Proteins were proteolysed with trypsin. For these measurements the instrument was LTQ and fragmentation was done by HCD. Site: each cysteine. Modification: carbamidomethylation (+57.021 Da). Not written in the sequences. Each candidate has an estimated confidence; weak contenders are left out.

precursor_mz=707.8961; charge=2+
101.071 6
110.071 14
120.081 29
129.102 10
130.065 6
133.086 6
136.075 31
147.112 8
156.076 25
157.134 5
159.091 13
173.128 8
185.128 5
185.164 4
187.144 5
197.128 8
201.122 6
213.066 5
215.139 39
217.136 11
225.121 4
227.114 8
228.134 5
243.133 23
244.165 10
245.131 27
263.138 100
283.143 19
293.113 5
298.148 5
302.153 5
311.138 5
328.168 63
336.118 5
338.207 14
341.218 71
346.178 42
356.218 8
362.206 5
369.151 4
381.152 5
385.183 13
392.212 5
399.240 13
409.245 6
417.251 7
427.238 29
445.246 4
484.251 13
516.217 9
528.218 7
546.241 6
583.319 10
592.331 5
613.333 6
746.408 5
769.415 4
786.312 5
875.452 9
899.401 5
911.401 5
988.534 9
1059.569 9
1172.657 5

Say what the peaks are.
147.112: y1 +K | 244.165: y2 +P | 341.218: y3 +P | 746.408: y6 +YEI | 875.452: y7 +E | 988.534: y8 +I | 1059.569: y9 +A | 1172.657: y10 +L | 243.133: b2 +EI | 356.218: b3 +L | 129.102: y1-18 | 225.121: b2-18 | 338.207: b3-18 | 409.245: b4-18 | 215.139: a2 | 136.075: imm Y

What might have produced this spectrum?
EILAIEYEIPPK (prob. 99%)

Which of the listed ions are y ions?
y1, y2, y3, y6, y7, y8, y9 and y10.

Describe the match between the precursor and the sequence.
Computed m/z 707.8950, giving +1.5 ppm error.

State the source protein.
Putative clathrin assembly protein At5g35200 (At5g35200, Q9LHS0), residues 323 to 334 (not unique: other genes encoding it, 4).

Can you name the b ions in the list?
b2 and b3.